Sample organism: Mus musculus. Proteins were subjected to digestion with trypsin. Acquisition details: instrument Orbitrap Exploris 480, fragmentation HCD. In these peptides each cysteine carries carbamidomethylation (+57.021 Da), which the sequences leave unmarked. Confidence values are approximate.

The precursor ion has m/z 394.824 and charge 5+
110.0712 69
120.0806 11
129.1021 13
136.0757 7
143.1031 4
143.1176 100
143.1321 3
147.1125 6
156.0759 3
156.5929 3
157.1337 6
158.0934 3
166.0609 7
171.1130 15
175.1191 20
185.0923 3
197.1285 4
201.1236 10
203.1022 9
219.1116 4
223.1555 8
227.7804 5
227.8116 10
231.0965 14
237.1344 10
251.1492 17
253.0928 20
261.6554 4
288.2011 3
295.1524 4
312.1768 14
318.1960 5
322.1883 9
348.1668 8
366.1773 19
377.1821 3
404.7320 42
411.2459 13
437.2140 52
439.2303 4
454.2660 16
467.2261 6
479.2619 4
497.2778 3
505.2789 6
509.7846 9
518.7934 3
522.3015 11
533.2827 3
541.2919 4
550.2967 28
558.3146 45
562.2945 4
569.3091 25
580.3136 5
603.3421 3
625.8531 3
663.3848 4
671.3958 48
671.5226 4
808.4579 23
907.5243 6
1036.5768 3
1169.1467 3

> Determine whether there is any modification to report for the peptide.
No, there is none to report.

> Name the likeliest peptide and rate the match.
GLALHDILTEVHLFVHR
How sure: confident, 99%

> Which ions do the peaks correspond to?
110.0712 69 imm(H)
120.0806 11 imm(F)
129.1021 13 n/a
136.0757 7 n/a
143.1031 4 n/a
143.1176 100 a2
143.1321 3 n/a
147.1125 6 n/a
156.0759 3 n/a
156.5929 3 y2(2+)
157.1337 6 n/a
158.0934 3 y1-NH3
166.0609 7 n/a
171.1130 15 b2
175.1191 20 y1
185.0923 3 n/a
197.1285 4 n/a
201.1236 10 n/a
203.1022 9 internal-TE-CO
219.1116 4 n/a
223.1555 8 internal-LH-CO
227.7804 5 n/a
227.8116 10 n/a
231.0965 14 internal-TE
237.1344 10 internal-VH
251.1492 17 internal-LH
253.0928 20 internal-HD
261.6554 4 n/a
288.2011 3 n/a
295.1524 4 y2-NH3
312.1768 14 y2
318.1960 5 n/a
322.1883 9 internal-ALH
348.1668 8 n/a
366.1773 19 internal-LHD
377.1821 3 n/a
404.7320 42 y6(2+)
411.2459 13 y3
437.2140 52 internal-ALHD
439.2303 4 n/a
454.2660 16 y7(2+)
467.2261 6 internal-TEVH
479.2619 4 internal-LHDI
497.2778 3 n/a
505.2789 6 n/a
509.7846 9 y8-H2O(2+)
518.7934 3 y8(2+)
522.3015 11 n/a
533.2827 3 n/a
541.2919 4 y4-NH3
550.2967 28 n/a
558.3146 45 y4
562.2945 4 n/a
569.3091 25 y9(2+)
580.3136 5 n/a
603.3421 3 n/a
625.8531 3 y10(2+)
663.3848 4 n/a
671.3958 48 y5
671.5226 4 n/a
808.4579 23 y6
907.5243 6 y7
1036.5768 3 y8
1169.1467 3 n/a

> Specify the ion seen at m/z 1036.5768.
m/z 1036.5768 is y8: the last 8 residues (EVHLFVHR), charge 1+.

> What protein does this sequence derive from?
Replication factor C subunit 5 (Rfc5, Q9D0F6), residues 273 to 289.

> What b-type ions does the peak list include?
b2.